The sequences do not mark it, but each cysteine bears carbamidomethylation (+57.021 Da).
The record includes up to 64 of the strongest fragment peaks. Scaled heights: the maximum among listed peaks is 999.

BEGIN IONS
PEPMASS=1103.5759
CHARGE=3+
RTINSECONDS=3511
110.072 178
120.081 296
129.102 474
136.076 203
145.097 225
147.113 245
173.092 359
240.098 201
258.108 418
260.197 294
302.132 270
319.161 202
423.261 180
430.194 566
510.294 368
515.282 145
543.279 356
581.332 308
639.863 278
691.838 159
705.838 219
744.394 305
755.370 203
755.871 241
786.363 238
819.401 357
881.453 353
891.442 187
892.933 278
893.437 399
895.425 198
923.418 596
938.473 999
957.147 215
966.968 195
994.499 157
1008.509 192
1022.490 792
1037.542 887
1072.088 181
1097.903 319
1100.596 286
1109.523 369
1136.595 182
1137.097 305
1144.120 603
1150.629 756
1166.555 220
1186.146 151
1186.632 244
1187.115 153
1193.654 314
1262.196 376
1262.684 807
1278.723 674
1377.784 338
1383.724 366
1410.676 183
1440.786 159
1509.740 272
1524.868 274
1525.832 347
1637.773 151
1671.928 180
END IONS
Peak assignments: imm(H) (110.072), imm(F) (120.081), y1-H2O (129.102), imm(Y) (136.076), a2 (145.097), y1 (147.113), b2 (173.092), int. EQ-H2O (240.098), int. EQ (258.108), y2 (260.197), b3 (302.132), y3 (423.261), b4 (430.194), y4 (510.294), a5 (515.282), b5 (543.279), y5 (581.332), y11 2+ (639.863), b13 2+ (705.838), y6 (744.394), b14 2+ (755.370), b14 2+ M+1 (755.871), b7 (786.363), b15 2+ (819.401), y7 (881.453), b16 2+ (892.933), b16 2+ M+1 (893.437), a8 (895.425), b8 (923.418), y8 (938.473), a9 (994.499), b9 (1022.490), y9 (1037.542), y18 2+ (1072.088), prec-NH3 3+ (1097.903), y19 2+ (1100.596), b10 (1109.523), b20 2+ (1136.595), b20 2+ M+1 (1137.097), y20 2+ (1144.120), y10 (1150.629), b11 (1166.555), y21 2+ (1193.654), y22 2+ (1262.196), y11 (1278.723), y12 (1377.784), y24 2+ (1383.724), b13 (1410.676), b14 (1509.740), y13 (1524.868), y14 (1671.928)
Top candidate: TAEQINEHVSGPFVQFFVKIVGHYASYIK, very strong, 99%
Elemental formula: C156H230N38O42
Calculated mass: 3307.7030 Da
Explained intensity: 85%
Source protein: DENN domain-containing protein 2D (DENND2D, Q9H6A0)
Location: 367-395
Taxon: Homo sapiens
Measured neutral mass: 3307.706 Da

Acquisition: Derived from Homo sapiens. Enzyme: trypsin. Precursors were fragmented using HCD.